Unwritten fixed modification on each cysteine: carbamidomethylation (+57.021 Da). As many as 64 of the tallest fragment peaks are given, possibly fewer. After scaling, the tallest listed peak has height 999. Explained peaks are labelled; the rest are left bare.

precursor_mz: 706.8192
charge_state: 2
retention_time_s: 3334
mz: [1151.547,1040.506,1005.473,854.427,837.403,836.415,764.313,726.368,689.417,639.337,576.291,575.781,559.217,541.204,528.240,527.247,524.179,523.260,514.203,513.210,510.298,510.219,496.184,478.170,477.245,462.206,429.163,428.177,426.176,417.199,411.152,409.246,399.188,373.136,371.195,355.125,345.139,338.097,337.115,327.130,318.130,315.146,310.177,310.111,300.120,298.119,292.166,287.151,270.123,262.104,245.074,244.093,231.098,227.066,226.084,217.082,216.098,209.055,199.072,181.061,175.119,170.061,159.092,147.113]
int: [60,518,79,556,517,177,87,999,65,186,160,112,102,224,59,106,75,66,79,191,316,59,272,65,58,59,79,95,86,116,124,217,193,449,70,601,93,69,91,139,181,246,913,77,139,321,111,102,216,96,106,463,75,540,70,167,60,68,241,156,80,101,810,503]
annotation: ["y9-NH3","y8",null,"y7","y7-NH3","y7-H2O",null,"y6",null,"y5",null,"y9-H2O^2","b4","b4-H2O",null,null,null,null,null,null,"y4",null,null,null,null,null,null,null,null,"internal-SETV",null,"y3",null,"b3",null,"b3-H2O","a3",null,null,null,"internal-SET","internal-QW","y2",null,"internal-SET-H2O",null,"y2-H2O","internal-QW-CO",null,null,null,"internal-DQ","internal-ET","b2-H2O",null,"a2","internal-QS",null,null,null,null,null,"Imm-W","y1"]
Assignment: EDQWQSETVYK (0.99)
Modified residues: none | Mass error: -1.2 ppm | Share of listed intensity explained: 71% | Backbone bonds with an ion: 8 of 10 | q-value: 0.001 | Specificity: one end was not made by the enzyme

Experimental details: Sampled organism(s): Bombyx mori. Experimental condition: material: whole animal; time: egg, freshly laid (white); stage: egg. The peptides come from proteins digested with trypsin. Instrument and fragmentation method: Orbitrap Exploris 480, HCD.